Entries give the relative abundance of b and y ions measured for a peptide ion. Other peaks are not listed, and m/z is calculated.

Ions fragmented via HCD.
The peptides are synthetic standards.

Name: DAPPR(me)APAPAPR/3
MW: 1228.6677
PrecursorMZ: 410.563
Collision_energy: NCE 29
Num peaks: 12
175.119 4 y1
187.071 8 b2
220.634 11 y4^2
272.172 5 y2
343.209 4 y3
425.256 1 y8^2
440.262 27 y4
473.783 70 y9^2
511.299 3 y5
522.309 100 y10^2
608.352 5 y6
679.389 6 y7

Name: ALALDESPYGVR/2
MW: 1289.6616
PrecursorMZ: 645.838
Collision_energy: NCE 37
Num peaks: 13
175.119 16 y1
185.128 100 b2
256.166 43 b3
274.187 5 y2
331.209 6 y3
494.272 3 y4
591.325 36 y5
678.357 45 y6
807.400 48 y7
922.427 67 y8
1017.489 1 b10
1035.510 30 y9
1106.548 32 y10

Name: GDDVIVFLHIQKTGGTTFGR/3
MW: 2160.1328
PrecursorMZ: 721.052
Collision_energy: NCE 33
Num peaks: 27
173.056 18 b2
175.119 8 y1
232.140 2 y2
288.083 100 b3
379.209 6 y3
387.151 45 b4
462.749 3 y9^2
480.257 3 y4
500.235 12 b5
581.304 3 y5
583.320 5 y11^2
599.304 2 b6
638.326 6 y6
651.849 56 y12^2
695.347 26 y7
708.391 23 y13^2
781.926 51 y14^2
796.395 45 y8
831.460 77 y15^2
888.002 61 y16^2
924.490 27 y9
937.536 6 y17^2
995.049 3 y18^2
1052.548 55 y10
1165.632 37 y11
1302.691 12 y12
1562.844 2 y14

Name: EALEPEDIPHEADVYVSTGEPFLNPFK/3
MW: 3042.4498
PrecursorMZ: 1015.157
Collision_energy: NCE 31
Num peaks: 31
147.113 6 y1
201.087 77 b2
294.181 8 y2
314.171 46 b3
391.234 61 y3
431.745 10 y7^2
443.214 23 b4
505.277 29 y4
618.361 15 y5
765.429 6 y6
773.357 2 b14^2
862.482 100 y7
897.420 5 b8
991.525 12 y8
1025.500 3 y18^2
1048.546 41 y9
1074.026 32 y19^2
1130.568 3 y20^2
1131.532 5 b10
1149.594 26 y10
1188.081 2 y21^2
1236.626 69 y11
1301.129 33 y23^2
1335.694 23 y12
1365.650 20 y24^2
1446.638 3 b13
1498.758 14 y13
1545.707 4 b14
1597.826 6 y14
1708.770 2 b15
1783.890 3 y16

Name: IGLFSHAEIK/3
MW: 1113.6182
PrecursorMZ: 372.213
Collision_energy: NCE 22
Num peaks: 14
147.113 7 y1
171.113 12 b2
260.197 15 y2
299.171 3 y5^2
342.687 5 y6^2
389.239 1 y3
416.222 29 y7^2
460.277 5 y4
472.764 15 y8^2
501.274 100 y9^2
597.336 4 y5
684.367 11 y6
831.436 9 y7
855.436 3 b8

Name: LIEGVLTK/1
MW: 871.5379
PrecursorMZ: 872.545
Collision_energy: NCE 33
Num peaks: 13
147.113 21 y1
227.175 49 b2
248.160 45 y2
356.218 14 b3
361.245 97 y3
413.239 74 b4
460.313 15 y4
512.308 100 b5
517.334 55 y5
625.392 19 b6
646.377 66 y6
726.440 16 b7
759.461 9 y7

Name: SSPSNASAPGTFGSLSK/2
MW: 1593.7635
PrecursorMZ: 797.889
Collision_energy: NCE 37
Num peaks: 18
147.113 5 y1
175.071 2 b2
234.145 17 y2
272.124 3 b3
347.229 7 y3
434.261 11 y4
447.240 3 y9^2
491.282 26 y5
544.236 4 b6
638.351 17 y6
739.398 8 y7
796.420 10 y8
893.473 100 y9
964.510 17 y10
1051.542 19 y11
1122.579 7 y12
1236.622 3 y13
1323.654 4 y14

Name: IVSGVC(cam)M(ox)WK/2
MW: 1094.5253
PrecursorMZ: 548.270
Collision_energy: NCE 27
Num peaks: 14
147.113 1 y1
213.160 32 b2
300.192 3 b3
333.192 2 y2
357.213 2 b4
370.167 2 y5^2
442.194 10 y7^2
480.228 2 y3
491.728 3 y8^2
640.258 11 y4
739.327 3 y5
796.348 11 y6
883.380 100 y7
982.448 9 y8

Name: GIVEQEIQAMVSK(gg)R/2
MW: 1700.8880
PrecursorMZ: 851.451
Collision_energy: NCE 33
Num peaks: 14
171.113 12 b2
175.119 13 y1
270.181 20 b3
399.224 12 b4
504.289 34 y3
603.357 27 y4
656.325 15 b6
734.398 38 y5
805.435 69 y6
933.493 100 y7
1046.578 68 y8
1175.620 47 y9
1303.679 31 y10
1432.721 20 y11

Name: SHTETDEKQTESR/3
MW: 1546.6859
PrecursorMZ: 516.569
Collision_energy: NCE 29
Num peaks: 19
175.119 15 y1
225.098 76 b2
262.151 23 y2
310.654 3 y5^2
326.146 10 b3
374.701 6 y6^2
391.194 11 y3
439.222 48 y7^2
455.188 5 b4
492.241 45 y4
496.736 3 y8^2
547.260 16 y9^2
611.781 11 y10^2
620.300 58 y5
662.305 100 y11^2
671.263 32 b6
748.395 6 y6
800.306 16 b7
928.401 3 b8